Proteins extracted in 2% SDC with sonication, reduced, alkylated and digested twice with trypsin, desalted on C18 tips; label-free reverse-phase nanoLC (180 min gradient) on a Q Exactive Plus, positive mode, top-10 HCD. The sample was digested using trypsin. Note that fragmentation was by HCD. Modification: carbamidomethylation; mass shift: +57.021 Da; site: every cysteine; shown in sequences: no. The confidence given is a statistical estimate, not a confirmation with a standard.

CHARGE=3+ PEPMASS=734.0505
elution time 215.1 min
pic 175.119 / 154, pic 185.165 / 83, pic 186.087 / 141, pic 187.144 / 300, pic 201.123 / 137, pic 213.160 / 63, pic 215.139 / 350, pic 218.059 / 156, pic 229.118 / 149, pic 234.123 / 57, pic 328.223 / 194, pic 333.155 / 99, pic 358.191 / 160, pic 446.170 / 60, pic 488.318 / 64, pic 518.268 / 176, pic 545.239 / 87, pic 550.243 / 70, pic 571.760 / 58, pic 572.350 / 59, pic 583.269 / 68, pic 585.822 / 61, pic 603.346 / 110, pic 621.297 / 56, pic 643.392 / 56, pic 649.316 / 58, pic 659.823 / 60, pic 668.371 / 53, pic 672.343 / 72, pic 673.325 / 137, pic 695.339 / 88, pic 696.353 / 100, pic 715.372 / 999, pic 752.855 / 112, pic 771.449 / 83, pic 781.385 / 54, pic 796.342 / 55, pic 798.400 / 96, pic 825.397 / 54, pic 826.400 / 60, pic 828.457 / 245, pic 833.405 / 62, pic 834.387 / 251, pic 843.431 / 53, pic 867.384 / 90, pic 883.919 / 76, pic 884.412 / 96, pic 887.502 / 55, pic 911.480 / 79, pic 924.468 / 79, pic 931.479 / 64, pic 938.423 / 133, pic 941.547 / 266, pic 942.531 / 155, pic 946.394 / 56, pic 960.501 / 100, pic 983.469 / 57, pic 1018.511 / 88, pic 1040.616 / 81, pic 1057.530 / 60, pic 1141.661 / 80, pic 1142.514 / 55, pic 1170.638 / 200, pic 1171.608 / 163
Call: GCLDVDASQLTVLLPQSLDR (high)
Mods: only the fixed ones
Formula: C93H158N26O33S
Monoisotopic mass: 2199.1205 Da
Mass error: +4.1 ppm
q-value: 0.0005
Labelled peaks: 175.119 [y1]; 218.059 [b2]; 358.191 [y6^2]; 446.170 [b4]; 545.239 [b5]; 715.372 [y6]; 828.457 [y7]; 941.547 [y8]; 946.394 [b9]; 1040.616 [y9]; 1141.661 [y10]; 1142.514 [b11-18]